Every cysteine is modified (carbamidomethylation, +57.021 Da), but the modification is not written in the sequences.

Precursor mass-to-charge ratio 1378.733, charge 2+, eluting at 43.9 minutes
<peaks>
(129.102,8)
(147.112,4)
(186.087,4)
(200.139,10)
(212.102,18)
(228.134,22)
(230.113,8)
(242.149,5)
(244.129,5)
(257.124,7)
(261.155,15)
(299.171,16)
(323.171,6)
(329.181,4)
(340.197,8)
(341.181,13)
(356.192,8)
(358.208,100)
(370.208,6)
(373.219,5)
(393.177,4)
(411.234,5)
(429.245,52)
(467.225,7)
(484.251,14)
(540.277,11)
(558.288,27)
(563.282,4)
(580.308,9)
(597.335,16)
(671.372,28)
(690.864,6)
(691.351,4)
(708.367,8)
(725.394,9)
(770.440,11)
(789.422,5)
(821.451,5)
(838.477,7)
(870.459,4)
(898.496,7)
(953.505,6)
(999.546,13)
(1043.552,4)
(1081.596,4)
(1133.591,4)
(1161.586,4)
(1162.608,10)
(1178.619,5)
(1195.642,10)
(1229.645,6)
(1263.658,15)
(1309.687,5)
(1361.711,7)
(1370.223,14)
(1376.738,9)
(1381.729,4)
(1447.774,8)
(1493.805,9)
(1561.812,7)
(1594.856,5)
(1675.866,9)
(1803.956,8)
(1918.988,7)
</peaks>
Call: NLAGQLQLDKNNALTYTQVIEAPNK
Reliability: secure
Molecular formula: C120H198N34O40; Theoretical neutral mass: 2755.4505 Da; Matched intensity: 94%; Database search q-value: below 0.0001; Residues the ladder does not order: N1-L2
Fragment assignments:
mz,ion
129.102,y1-H2O
147.112,y1
186.087,internal GQ
200.139,a2
212.102,internal PN
228.134,b2
230.113,internal TQ
242.149,internal QL
244.129,y2-NH3
257.124,internal AGQ
261.155,y2
299.171,b3
329.181,internal TQV
340.197,y3-H2O
341.181,y3-NH3
356.192,b4
358.208,y3
370.208,internal QLQ
393.177,internal YTQ
411.234,y4-H2O
429.245,y4
467.225,b5-NH3
484.251,b5
540.277,y5-H2O
558.288,y5
580.308,b6-NH3
597.335,b6
671.372,y6
690.864,b13++
708.367,b7-NH3
725.394,b7
770.440,y7
789.422,b15-NH3++
821.451,b8-NH3
838.477,b8
870.459,b16-H2O++
898.496,y8
953.505,b9
999.546,y9
1043.552,b19++
1081.596,b10
1162.608,y10
1178.619,b11-NH3
1195.642,b11
1229.645,y22++
1263.658,y11
1309.687,b12
1370.223,parent-NH3++
1376.738,y12
1447.774,y13
1493.805,b14
1561.812,y14
1594.856,b15
1675.866,y15
1803.956,y16
1918.988,y17

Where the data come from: In terms of species, the sample is from Prevotella intermedia ATCC 25611 = DSM 20706. Conditions of this sample: strain: ATCC 25611; medium: brain-heart infusion and tryptic soy broth with hemin, vitamin K and cysteine; time: 24 h growth. Proteolysis was carried out with trypsin. Source instrument: Orbitrap Fusion Lumos.